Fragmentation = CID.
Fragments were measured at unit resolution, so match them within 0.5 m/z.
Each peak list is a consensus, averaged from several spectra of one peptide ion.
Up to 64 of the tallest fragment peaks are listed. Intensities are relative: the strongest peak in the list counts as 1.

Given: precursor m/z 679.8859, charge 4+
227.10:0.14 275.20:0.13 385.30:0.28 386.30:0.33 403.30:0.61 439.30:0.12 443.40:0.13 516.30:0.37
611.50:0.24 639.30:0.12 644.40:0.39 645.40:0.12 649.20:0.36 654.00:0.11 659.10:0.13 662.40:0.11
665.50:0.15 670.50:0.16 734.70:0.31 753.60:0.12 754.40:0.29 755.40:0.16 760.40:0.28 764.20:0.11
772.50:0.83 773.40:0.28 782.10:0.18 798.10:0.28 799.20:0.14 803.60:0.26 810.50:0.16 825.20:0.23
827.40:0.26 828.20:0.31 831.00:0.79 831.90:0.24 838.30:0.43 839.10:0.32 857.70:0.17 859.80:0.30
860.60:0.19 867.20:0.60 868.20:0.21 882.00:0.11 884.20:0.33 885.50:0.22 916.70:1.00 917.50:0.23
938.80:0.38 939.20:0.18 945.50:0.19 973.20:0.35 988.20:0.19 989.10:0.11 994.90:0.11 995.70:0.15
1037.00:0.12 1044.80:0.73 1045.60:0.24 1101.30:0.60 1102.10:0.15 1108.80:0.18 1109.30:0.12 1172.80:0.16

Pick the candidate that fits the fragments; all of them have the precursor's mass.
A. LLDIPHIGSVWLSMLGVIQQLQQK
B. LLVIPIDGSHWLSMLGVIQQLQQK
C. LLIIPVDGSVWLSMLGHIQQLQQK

Answer: B, LLVIPIDGSHWLSMLGVIQQLQQK. The b and y ion matches total 21 for A, 24 for B and 19 for C.

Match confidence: almost certain, 99%
Peaks accounted for: b2 227.10; y2 275.20; y3 403.30; b4 439.30; y7(2+) 443.40; y4 516.30; y5 644.40; y5 iso1 645.40; y20(3+) 760.40; y6 772.50; y6 iso1 773.40; b14(2+) 782.10; y21(3+) 798.10; b8-H2O 803.60; y22(3+) 831.00; b15(2+) 838.30; b16(2+) 867.20; y7 885.50; b17(2+) 916.70; b18(2+) 973.20; b19(2+) 1037.00; b20(2+) 1101.30